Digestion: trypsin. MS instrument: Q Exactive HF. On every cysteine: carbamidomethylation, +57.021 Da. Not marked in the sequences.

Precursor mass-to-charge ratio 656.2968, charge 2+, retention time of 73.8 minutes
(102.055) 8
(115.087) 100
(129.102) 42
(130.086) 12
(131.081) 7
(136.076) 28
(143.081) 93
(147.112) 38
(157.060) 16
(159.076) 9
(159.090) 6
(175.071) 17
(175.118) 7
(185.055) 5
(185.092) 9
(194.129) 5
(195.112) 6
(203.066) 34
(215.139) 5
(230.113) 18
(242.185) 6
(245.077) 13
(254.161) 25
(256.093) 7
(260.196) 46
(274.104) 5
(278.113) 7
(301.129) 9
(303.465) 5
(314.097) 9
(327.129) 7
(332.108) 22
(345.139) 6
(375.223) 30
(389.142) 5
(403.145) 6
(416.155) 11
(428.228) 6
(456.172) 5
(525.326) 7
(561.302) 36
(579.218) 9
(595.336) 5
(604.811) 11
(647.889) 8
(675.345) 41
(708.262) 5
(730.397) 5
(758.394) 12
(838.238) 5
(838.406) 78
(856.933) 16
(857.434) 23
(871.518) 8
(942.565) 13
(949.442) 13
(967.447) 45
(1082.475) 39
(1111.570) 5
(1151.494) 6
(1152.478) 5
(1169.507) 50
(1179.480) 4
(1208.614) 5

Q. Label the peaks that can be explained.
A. 147.112 y1, 260.196 y2, 375.223 y3, 561.302 y4, 675.345 y5, 838.406 y6, 967.447 y7, 1082.475 y8, 1169.507 y9, 143.081 b2, 230.113 b3, 345.139 b4, 129.102 y1-H2O, 130.086 y1-NH3, 242.185 y2-H2O, 949.442 y7-H2O, 1151.494 y9-H2O, 1152.478 y9-NH3, 327.129 b4-H2O, 456.172 b5-H2O, 115.087 a2, 131.081 internal AS-CO, 159.076 internal AS, 175.071 internal SD-CO, 185.055 internal SD-H2O, 203.066 internal SD, 245.077 internal DE, 256.093 internal ASD-H2O, 274.104 internal ASD, 278.113 internal YN, 301.129 internal NW, 314.097 internal SDE-H2O, 332.108 internal SDE, 403.145 internal ASDE, 416.155 internal NWD, 579.218 internal YNWD, 102.055 Imm-E, 136.076 Imm-Y, 159.090 Imm-W

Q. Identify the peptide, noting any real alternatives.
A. AASDEYNWDLK
Probability correct: 99%
Other possibilities: none close

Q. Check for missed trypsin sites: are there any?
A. None.

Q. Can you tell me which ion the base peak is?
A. The peak at m/z 115.087 belongs to a2, i.e. the first 2 residues (AA), charge 1+, minus CO.

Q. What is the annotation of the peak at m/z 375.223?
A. m/z 375.223 represents y3, namely the last 3 residues (DLK), charge 1+.